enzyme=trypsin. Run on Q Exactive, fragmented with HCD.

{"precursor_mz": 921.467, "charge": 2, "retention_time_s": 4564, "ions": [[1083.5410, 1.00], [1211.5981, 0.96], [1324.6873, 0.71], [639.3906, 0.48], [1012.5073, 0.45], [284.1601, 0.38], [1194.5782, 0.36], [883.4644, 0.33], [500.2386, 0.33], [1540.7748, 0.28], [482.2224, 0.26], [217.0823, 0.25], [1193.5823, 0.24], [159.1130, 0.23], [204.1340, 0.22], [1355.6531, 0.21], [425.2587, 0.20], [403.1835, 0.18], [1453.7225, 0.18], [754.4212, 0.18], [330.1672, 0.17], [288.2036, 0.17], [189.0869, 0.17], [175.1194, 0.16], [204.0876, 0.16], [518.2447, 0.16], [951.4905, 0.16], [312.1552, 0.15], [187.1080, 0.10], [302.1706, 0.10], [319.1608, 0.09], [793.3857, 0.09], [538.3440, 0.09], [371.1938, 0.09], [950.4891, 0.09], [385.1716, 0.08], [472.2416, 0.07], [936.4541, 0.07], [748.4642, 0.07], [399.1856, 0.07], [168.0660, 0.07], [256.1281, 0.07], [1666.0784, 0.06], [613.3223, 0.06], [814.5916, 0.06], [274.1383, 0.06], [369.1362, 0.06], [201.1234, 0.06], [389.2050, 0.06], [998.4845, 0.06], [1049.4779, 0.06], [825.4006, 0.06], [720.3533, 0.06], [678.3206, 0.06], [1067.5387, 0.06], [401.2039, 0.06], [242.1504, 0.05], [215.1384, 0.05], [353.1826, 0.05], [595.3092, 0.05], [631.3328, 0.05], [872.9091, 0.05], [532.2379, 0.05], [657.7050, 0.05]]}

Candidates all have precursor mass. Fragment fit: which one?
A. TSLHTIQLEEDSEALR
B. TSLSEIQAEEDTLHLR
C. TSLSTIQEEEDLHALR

B; TSLSEIQAEEDTLHLR. Looking at matched b and y ions, we get 5 for A, 18 for B and 7 for C.

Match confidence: high, 99%
Explained peaks:
175.12	y1
189.09	b2
201.12	int(SL)
215.14	int(TL)
217.08	int(SE)
242.15	int(IQ)
284.16	b3-H2O
288.20	y2
302.17	b3
312.16	int(LSE-H2O)
330.17	int(LSE)
371.19	b4-H2O
389.21	b4
425.26	y3
500.24	b5-H2O
518.24	b5
538.34	y4
613.32	b6-H2O
631.33	b6
639.39	y5
754.42	y6
825.40	b15-H2O 2+
883.46	y7
1012.51	y8
1083.54	y9
1193.58	y10-H2O
1194.58	y10-NH3
1211.60	y10
1324.69	y11
1453.72	y12
1540.77	y13